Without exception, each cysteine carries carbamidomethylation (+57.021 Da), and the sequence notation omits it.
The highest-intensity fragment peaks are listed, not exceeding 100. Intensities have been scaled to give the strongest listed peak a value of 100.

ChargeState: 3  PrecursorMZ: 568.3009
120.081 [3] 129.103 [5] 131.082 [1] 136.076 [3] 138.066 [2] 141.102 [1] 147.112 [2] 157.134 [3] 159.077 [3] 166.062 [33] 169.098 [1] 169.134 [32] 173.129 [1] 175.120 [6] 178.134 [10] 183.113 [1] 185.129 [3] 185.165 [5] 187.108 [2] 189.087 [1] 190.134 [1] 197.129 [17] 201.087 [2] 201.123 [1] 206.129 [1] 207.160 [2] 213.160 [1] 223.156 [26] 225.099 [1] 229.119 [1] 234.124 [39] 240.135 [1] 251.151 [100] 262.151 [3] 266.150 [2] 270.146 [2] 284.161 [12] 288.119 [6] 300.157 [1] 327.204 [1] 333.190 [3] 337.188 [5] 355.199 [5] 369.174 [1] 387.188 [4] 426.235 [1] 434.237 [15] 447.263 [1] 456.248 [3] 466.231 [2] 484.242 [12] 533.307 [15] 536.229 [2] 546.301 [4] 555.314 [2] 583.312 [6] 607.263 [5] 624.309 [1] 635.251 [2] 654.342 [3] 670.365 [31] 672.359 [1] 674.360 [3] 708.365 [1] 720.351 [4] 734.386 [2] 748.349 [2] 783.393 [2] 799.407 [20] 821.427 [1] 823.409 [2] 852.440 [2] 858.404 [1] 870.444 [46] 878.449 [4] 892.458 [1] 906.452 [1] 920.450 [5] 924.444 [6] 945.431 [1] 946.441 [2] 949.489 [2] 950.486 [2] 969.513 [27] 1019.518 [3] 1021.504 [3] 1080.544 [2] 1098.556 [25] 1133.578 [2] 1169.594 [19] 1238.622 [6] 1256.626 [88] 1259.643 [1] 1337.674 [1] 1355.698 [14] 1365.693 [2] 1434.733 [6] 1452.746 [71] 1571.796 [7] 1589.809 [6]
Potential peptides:
1) LHPVSAEVAEHVTASR, near certain
Modified residues: none; Molecular formula: C73H119N23O24; Monoisotopic mass: 1701.8798 Da; Mass error: +0.6 ppm; Bonds covered: 15 of 15; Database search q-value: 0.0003; From protein: Phospho-2-dehydro-3-deoxyheptonate aldolase (aroH, A0A7H8UHS4); Order not fixed by the main ion series: none
Labelled peaks: [(131.082, "internal-SA-CO"), (159.077, "internal-SA"), (169.098, "internal-VS-H2O"), (169.134, "internal-PV-CO"), (173.129, "internal-VT-CO"), (175.120, "y1"), (183.113, "internal-VT-H2O"), (187.108, "internal-VS"), (197.129, "internal-PV"), (201.087, "internal-AE"), (201.123, "internal-VT"), (223.156, "a2"), (229.119, "internal-EV"), (251.151, "b2"), (262.151, "y2"), (266.150, "internal-PVS-H2O"), (284.161, "internal-PVS"), (288.119, "internal-SAE"), (300.157, "internal-AEV"), (333.190, "y3"), (355.199, "internal-PVSA"), (387.188, "internal-VSAE"), (434.237, "y4"), (484.242, "internal-PVSAE"), (533.307, "y5"), (583.312, "internal-PVSAEV"), (670.365, "y6"), (734.386, "b7"), (799.407, "y7"), (852.440, "y8-H2O"), (870.444, "y8"), (969.513, "y9"), (1080.544, "y10-H2O"), (1098.556, "y10"), (1169.594, "y11"), (1238.622, "y12-H2O"), (1256.626, "y12"), (1337.674, "y13-H2O"), (1355.698, "y13"), (1434.733, "y14-H2O"), (1452.746, "y14"), (1571.796, "y15-H2O"), (1589.809, "y15")]

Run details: organism=Enterobacter cloacae. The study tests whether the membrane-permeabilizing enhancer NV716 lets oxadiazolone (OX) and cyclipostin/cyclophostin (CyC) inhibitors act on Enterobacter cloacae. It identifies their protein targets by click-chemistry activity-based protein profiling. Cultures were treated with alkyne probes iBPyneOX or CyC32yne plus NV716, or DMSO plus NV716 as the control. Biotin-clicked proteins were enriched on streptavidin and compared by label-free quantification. Sample details: strain: ATCC 23355; material: cell lysate; extract: streptavidin enrichment of click-labelled proteins. Peptides were produced with trypsin as the protease. Spectra were acquired on Q Exactive Plus. Fragment m/z values are singly charged equivalents where a charge could be assigned, and as recorded otherwise.